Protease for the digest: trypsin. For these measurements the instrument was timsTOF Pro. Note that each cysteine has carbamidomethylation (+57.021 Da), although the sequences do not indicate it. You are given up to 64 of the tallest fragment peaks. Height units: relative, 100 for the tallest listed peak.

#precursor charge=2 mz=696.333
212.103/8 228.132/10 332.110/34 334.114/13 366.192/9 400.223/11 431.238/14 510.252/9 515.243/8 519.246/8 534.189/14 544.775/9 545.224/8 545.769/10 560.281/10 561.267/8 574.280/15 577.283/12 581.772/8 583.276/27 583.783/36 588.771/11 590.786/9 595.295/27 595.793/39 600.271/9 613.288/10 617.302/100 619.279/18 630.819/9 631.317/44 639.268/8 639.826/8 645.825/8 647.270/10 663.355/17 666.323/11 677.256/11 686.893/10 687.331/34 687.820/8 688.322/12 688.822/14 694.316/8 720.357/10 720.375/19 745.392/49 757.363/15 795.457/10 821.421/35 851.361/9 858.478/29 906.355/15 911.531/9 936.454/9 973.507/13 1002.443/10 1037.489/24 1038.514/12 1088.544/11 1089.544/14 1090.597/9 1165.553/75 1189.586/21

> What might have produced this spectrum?
* MATDN(+0.98)LKGEQQR | secure, 99%

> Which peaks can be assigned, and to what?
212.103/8 [unassigned] 228.132/10 [unassigned] 332.110/34 [int. TDN(+0.98)] 334.114/13 [unassigned] 366.192/9 [unassigned] 400.223/11 [unassigned] 431.238/14 [y3] 510.252/9 [unassigned] 515.243/8 [unassigned] 519.246/8 [unassigned] 534.189/14 [b5] 544.775/9 [y9++] 545.224/8 [unassigned] 545.769/10 [unassigned] 560.281/10 [y4] 561.267/8 [unassigned] 574.280/15 [unassigned] 577.283/12 [unassigned] 581.772/8 [unassigned] 583.276/27 [unassigned] 583.783/36 [unassigned] 588.771/11 [unassigned] 590.786/9 [unassigned] 595.295/27 [y10++] 595.793/39 [y10++ M+1] 600.271/9 [y5-NH3] 613.288/10 [unassigned] 617.302/100 [y5] 619.279/18 [a6] 630.819/9 [y11++] 631.317/44 [unassigned] 639.268/8 [unassigned] 639.826/8 [unassigned] 645.825/8 [unassigned] 647.270/10 [b6] 663.355/17 [unassigned] 666.323/11 [unassigned] 677.256/11 [unassigned] 686.893/10 [unassigned] 687.331/34 [p-H2O++] 687.820/8 [p-NH3++] 688.322/12 [p-NH3++ M+1] 688.822/14 [p-NH3++ M+2] 694.316/8 [unassigned] 720.357/10 [unassigned] 720.375/19 [unassigned] 745.392/49 [y6] 757.363/15 [b7-H2O] 795.457/10 [unassigned] 821.421/35 [unassigned] 851.361/9 [unassigned] 858.478/29 [y7] 906.355/15 [unassigned] 911.531/9 [unassigned] 936.454/9 [unassigned] 973.507/13 [y8] 1002.443/10 [unassigned] 1037.489/24 [unassigned] 1038.514/12 [unassigned] 1088.544/11 [y9] 1089.544/14 [y9 M+1] 1090.597/9 [unassigned] 1165.553/75 [unassigned] 1189.586/21 [y10]